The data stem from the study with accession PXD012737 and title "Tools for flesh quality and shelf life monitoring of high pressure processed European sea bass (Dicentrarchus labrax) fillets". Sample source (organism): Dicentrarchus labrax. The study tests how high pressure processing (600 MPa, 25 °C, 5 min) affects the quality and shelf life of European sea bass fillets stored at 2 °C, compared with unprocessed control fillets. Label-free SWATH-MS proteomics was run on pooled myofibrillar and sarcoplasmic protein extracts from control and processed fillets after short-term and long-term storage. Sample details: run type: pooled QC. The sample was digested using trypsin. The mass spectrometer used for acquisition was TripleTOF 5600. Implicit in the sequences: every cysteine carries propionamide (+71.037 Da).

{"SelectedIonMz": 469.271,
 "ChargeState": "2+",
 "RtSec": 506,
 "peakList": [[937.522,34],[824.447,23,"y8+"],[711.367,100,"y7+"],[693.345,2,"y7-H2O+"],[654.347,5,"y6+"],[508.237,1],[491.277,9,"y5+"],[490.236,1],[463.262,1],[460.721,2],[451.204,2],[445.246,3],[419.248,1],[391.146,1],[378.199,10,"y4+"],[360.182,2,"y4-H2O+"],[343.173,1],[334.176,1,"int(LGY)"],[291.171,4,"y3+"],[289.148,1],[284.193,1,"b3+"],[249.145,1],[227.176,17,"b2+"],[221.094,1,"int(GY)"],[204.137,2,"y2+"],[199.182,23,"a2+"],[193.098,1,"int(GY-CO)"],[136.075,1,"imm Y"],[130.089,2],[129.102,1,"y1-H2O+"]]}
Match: ILGYISSGK
Probability: 0.99
Next best: none close
Modified residues: none | Monoisotopic mass: 936.5280 Da | Explained intensity: 79% | Bonds covered: 7 of 8 | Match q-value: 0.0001 | Protein match: aldehyde dehydrogenase (NAD(+)) (LOC127367446, A0A8C4I7D7)